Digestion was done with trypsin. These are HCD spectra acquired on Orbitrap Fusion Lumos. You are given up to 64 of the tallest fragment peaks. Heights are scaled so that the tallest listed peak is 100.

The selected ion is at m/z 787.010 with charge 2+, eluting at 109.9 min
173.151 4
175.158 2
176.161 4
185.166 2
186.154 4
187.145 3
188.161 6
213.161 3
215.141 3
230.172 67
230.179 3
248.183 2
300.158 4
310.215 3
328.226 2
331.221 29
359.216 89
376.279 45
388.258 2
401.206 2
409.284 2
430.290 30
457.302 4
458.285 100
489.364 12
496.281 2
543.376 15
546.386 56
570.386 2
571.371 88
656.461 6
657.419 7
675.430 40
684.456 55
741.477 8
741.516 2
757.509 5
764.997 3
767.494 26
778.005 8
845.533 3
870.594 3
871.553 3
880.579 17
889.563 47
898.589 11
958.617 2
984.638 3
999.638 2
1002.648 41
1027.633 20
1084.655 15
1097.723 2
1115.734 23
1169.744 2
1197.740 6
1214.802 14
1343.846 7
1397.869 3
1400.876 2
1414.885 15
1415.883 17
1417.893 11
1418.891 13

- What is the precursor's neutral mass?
  Result 1572.005 Da; calc: (m/z − 1.00728) × 2.

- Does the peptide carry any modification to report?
  Affirmative: a TMT 6/10/11-plex tag on the N-terminus and a TMT 6/10/11-plex tag on K10.

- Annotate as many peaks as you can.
  185.166 = int(VI-CO), 187.145 = int(LT-CO), 213.161 = int(VI), 215.141 = int(LT), 230.172 = intact tag, 300.158 = int(IEG), 310.215 = int(ILT-H2O), 328.226 = int(ILT), 331.221 = a1+, 359.216 = b1+, 376.279 = y1+, 401.206 = int(TIEG), 430.290 = a2+, 458.285 = b2+, 489.364 = y2+, 543.376 = a3+, 546.386 = y3+, 571.371 = b3+, 656.461 = a4+, 657.419 = y4-H2O+, 675.430 = y4+, 684.456 = b4+, 767.494 = b5-H2O+, 778.005 = prec-H2O++, 870.594 = a6+, 871.553 = y6-H2O+, 880.579 = b6-H2O+, 889.563 = y6+, 898.589 = b6+, 984.638 = y7-H2O+, 999.638 = a7+, 1002.648 = y7+, 1027.633 = b7+, 1084.655 = b8+, 1097.723 = y8-H2O+, 1115.734 = y8+, 1169.744 = a9+, 1197.740 = b9+, 1214.802 = y9+

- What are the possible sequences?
  (+229.16)-EVILTIEGLK(+229.16)
Certainty: 0.99

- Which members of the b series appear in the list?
  b1, b2, b3, b4, b6, b7, b8 and b9.

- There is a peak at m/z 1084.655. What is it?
  That's b8+ at m/z 1084.655, in other words the first 8 residues (EVILTIEG), charge 1+.

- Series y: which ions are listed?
  y1, y2, y3, y4, y6, y7, y8 and y9.